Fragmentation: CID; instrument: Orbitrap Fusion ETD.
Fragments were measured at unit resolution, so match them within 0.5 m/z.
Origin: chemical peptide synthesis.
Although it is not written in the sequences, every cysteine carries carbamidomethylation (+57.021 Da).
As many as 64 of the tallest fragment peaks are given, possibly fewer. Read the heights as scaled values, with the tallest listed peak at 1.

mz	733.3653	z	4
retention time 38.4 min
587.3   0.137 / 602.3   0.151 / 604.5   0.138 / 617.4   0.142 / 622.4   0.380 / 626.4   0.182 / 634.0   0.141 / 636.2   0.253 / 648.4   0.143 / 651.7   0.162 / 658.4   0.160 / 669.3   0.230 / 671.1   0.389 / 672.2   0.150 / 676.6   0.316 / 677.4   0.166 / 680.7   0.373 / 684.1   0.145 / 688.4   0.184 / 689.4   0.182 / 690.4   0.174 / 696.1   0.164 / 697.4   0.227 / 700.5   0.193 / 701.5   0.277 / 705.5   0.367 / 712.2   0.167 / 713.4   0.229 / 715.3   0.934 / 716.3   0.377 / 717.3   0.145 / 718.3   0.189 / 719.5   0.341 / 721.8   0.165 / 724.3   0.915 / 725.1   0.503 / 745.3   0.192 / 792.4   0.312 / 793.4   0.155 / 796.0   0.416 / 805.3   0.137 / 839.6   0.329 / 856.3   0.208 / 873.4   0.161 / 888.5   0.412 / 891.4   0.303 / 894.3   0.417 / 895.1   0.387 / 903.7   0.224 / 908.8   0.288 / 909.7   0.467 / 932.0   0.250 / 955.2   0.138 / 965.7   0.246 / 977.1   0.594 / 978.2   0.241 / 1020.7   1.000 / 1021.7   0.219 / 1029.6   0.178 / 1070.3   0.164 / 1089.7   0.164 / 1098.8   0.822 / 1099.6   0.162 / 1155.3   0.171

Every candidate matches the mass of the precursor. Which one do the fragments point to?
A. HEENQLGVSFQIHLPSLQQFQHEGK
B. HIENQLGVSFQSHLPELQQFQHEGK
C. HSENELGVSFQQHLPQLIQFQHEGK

The answer is B. Counting the matched b and y ions gives 9 for A, 25 for B and 9 for C.

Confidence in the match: very likely, 90%
Labelled peaks: 1020.7 y17^2+; 1098.8 y19^2+; 977.1 y16^2+; 894.3 y23^3+; 796.0 y13^2+ or b14^2+; 671.1 b12^2+; 622.4 b5; 839.6 y14^2+; 792.4 b7; 891.4 b8; 965.7 b17^2+; 903.7 y15^2+; 745.3 y6; 1029.6 b18^2+; 1155.3 y20^2+; 1070.3 y18^2+; 873.4 y7; 793.4 b7 isotope